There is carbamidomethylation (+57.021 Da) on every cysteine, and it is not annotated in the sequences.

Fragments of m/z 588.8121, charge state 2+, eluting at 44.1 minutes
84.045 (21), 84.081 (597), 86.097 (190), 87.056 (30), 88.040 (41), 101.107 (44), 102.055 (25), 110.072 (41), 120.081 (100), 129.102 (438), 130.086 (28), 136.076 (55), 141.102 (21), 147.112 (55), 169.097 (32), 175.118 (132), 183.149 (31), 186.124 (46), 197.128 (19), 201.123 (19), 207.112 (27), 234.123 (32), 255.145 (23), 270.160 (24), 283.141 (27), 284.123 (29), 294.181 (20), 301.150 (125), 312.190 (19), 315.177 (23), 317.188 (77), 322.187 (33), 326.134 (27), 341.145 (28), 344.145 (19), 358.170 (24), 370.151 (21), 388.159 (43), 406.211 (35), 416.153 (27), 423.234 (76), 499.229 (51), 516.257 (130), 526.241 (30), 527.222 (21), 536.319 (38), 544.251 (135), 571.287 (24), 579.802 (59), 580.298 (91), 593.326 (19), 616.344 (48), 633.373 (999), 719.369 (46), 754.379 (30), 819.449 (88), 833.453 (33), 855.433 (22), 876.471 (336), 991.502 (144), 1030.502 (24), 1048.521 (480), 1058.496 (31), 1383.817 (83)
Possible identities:
  KGDGWPITFR	confident, 99%
Precursor mass error: +0.8 ppm; Bond coverage: 9 of 9; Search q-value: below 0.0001; Taxon: Sordaria macrospora; Stretches of unproven order: none
Peak annotations: 84.08 imm K-17; 86.10 imm L/I; 88.04 imm D; 101.11 a1; 120.08 imm F; 169.10 b2-17; 175.12 y1; 186.12 b2; 283.14 b3-18; 284.12 b3-17; 294.18 internal PIT-18; 301.15 b3; 312.19 internal PIT; 317.19 y5(2+); 322.19 y2; 341.15 b4-17; 358.17 b4; 406.21 y3-17; 416.15 internal GDGW; 423.23 y3; 516.26 a5; 526.24 b5-18; 527.22 b5-17; 536.32 y4; 544.25 b5; 579.80 parent-18(2+); 580.30 parent-17(2+); 616.34 y5-17; 633.37 y5; 819.45 y6; 855.43 b8; 876.47 y7; 991.50 y8; 1030.50 y9-18; 1048.52 y9

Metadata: Taxon: Sordaria macrospora. Conditions of this sample: strain: R19027 (wild type); genotype: wild type; genome: PRJNA391581; material: mycelium; time: 7 days; medium: BMM liquid medium; method: trypsin digestion, pH 8. Proteins were proteolysed with trypsin.